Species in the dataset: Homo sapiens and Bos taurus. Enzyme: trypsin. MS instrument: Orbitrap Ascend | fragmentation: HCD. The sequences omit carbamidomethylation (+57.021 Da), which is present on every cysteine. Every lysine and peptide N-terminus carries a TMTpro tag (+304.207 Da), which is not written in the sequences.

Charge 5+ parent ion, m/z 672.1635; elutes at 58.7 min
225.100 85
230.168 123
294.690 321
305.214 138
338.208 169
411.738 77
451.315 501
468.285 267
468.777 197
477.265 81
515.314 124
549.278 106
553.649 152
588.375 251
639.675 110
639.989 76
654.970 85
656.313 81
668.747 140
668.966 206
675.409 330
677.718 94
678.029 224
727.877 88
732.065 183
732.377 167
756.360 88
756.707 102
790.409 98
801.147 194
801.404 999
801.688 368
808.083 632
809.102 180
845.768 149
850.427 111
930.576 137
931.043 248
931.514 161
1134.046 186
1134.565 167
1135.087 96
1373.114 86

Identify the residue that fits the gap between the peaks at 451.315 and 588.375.
Measured gap 137.060 versus residue mass 137.059: a match to histidine (H).

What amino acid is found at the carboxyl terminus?
Lysine, i.e. K.

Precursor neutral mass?
Mass (neutral) 3355.781 Da, computed as (m/z − 1.00728) × 5.

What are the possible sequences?
GDSKKDDEENYLDLFSHK, probability 99%

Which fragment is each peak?
294.69 y2++, 305.21 whole tag, 338.21 y3++, 411.74 y4++, 451.32 y1, 468.29 y5++, 477.27 b2, 515.31 b6+++, 553.65 b7+++, 588.38 y2, 639.68 b9+++, 668.75 precursor-NH3^5, 675.41 y3, 732.07 b11+++, 808.08 b13+++, 845.77 b14+++

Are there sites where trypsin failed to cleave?
2 found, after K4 and K5.

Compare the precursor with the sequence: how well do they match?
Theoretical m/z 672.1681; mass error -6.9 ppm.